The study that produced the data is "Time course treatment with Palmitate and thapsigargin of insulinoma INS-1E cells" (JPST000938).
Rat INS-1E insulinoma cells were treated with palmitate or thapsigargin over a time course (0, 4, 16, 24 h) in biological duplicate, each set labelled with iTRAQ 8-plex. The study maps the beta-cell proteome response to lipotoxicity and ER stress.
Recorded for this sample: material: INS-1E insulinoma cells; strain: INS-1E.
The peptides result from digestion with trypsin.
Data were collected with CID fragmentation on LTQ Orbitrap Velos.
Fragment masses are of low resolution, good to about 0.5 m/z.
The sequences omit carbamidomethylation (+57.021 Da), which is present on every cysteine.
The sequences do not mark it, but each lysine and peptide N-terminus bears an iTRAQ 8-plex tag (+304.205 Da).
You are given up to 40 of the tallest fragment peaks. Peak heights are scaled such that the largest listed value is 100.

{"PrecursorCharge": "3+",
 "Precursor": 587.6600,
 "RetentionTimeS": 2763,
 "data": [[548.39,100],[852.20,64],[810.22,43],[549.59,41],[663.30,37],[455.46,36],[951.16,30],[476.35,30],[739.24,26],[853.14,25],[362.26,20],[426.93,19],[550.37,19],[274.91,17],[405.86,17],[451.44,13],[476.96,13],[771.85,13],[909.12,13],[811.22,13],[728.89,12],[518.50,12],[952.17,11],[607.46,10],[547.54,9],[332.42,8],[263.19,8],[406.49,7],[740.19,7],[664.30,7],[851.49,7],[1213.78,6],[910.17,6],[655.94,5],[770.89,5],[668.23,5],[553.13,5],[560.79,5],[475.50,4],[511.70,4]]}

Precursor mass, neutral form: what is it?
M = (m/z − 1.00728) × 3 = 1759.958 Da.

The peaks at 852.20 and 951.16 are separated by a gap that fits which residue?
The two peaks differ by 98.96; this matches valine (V), residue mass 99.07.

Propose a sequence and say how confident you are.
* TFDAIVM[Oxidation]DPK, probability 99%

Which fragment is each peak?
548.39 -> y2, 274.91 -> y2(2+), 663.30 -> y3, 810.22 -> y4, 909.12 -> y5, 455.46 -> y5(2+), 511.70 -> y6(2+), 547.54 -> y7(2+), 553.13 -> b2, 668.23 -> b3, 739.24 -> b4, 852.20 -> b5, 426.93 -> b5(2+), 951.16 -> b6, 476.35 -> b6(2+), 607.46 -> b8(2+), 655.94 -> b9(2+), 405.86 -> y4(2+) or b1, 664.30 -> y3 M+1, 740.19 -> b4 M+1, 811.22 -> y4 M+1, 853.14 -> b5 M+1, 910.17 -> y5 M+1, 952.17 -> b6 M+1

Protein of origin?
Protein disulfide-isomerase A4 (Pdia4, P38659, Rattus norvegicus), residues 532 to 541.